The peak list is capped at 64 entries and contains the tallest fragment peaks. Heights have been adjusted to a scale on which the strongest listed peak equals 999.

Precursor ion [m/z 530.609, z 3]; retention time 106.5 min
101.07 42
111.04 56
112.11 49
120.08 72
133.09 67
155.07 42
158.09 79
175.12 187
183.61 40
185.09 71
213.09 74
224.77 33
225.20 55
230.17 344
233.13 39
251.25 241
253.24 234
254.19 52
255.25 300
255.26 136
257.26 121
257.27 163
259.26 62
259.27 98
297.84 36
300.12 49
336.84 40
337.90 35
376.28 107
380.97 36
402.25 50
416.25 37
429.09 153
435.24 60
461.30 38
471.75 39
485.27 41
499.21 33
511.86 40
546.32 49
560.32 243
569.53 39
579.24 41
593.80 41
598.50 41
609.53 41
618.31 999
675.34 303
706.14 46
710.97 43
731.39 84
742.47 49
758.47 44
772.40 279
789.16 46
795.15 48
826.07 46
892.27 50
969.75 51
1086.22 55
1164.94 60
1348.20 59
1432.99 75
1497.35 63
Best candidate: (+229.16)-WSDLSPDSAQVR - 0.99
Modified residues: a TMT 6/10/11-plex tag on the N-terminus
Bond coverage: 8 of 11
Specificity: one end was not made by the enzyme
Residues whose order the peaks leave open: S2-D3, S8-A9, Q10-V11
Assigned peaks: immonium Q 101.07, y1-NH3 158.09, y1 175.12, whole tag 230.17, internal SPD 300.12, y3 402.25, b1 416.25, b2-H2O 485.27, internal PDSAQ 499.21, y5 560.32, b3 618.31, y6 675.34, b4 731.39, y7 772.40

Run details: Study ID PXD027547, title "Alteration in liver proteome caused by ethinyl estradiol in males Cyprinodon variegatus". Sample: Cyprinodon variegatus. Enzymatic digestion was performed using trypsin. MS used: LTQ Orbitrap Elite.